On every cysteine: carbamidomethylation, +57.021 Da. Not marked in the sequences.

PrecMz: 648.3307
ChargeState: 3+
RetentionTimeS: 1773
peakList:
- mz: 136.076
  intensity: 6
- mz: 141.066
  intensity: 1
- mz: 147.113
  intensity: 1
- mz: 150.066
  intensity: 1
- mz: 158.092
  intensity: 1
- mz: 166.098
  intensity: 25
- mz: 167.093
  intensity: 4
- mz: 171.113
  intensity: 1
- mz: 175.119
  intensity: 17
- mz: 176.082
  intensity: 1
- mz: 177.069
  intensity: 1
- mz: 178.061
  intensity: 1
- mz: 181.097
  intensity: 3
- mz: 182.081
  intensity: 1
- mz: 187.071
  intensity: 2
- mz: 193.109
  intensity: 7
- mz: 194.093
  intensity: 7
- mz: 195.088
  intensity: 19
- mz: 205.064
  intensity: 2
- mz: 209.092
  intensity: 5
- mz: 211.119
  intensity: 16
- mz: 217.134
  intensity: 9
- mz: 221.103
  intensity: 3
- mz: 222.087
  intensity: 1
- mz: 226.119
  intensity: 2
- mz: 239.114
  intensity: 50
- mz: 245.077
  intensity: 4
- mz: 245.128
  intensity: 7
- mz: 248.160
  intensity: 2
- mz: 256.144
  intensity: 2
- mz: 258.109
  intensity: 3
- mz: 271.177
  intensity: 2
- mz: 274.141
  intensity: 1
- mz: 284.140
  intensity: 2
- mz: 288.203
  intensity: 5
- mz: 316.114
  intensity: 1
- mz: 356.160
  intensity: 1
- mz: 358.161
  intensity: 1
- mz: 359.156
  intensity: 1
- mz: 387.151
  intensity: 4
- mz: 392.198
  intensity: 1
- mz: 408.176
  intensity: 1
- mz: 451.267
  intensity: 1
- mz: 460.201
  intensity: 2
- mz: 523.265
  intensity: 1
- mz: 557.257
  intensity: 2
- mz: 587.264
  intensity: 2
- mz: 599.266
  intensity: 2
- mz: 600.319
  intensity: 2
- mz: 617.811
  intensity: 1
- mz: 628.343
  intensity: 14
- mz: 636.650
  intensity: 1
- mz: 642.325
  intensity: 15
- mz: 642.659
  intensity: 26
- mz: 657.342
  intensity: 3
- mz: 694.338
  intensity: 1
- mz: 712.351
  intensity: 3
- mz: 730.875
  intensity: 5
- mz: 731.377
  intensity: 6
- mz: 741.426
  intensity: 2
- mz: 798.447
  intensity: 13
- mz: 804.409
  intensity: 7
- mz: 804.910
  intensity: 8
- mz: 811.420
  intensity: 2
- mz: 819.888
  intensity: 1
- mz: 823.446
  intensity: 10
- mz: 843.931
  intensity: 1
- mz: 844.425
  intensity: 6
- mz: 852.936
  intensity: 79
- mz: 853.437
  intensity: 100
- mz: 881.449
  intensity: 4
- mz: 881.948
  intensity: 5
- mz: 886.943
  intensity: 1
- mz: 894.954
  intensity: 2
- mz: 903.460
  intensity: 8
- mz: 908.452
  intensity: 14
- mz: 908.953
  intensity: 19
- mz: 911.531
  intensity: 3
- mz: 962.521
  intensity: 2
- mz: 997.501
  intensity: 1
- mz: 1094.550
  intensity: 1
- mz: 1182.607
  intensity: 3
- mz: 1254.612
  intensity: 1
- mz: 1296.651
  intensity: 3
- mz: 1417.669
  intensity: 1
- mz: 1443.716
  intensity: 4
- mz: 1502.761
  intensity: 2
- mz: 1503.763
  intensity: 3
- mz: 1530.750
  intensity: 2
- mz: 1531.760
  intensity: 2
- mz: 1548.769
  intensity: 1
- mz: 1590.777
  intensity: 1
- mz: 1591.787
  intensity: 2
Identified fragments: 175.119: y1 +R | 288.203: y2 +I | 451.267: y3 +Y | 823.446: y6 +PQF | 600.319: y9++ +GYR | 657.342: y10++ +N | 730.875: y11++ +F | 804.409: y12++ +F | 852.936: y13++ +P | 903.460: y14++ +T | 239.114: b2 +HT | 158.092: y1-NH3 | 271.177: y2-NH3 | 962.521: y7-NH3 | 1182.607: y9-NH3 | 1296.651: y10-NH3 | 1443.716: y11-NH3 | 1590.777: y12-NH3 | 844.425: y13-NH3++ | 894.954: y14-NH3++ | 221.103: b2-H2O | 211.119: a2 | 642.325: p-H2O+++ | 642.659: p-NH3+++ | 217.134: internal-PF-CO | 226.119: internal-PQ | 245.128: internal-PF | 392.198: internal-PFF | 136.076: immonium Y | 731.377: y11++ M+1 | 804.910: y12++ M+1 | 853.437: y13++ M+1 | 1591.787: y12-NH3 M+1
Best match: HTPFFNGYRPQFYIR
Assignment confidence: 0.99
Mods: none; Mass error: +3.3 ppm; Cleavages seen: 10 of 14; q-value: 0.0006; Protein's organism: Coprothermobacter proteolyticus; Observed mass: 1941.970 Da; Residues whose order the peaks leave open: G7-R9, P10-F12

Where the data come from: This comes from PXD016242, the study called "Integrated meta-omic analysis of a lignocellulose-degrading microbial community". The peptides result from digestion with trypsin. Fragmentation by HCD; spectra measured on Q Exactive.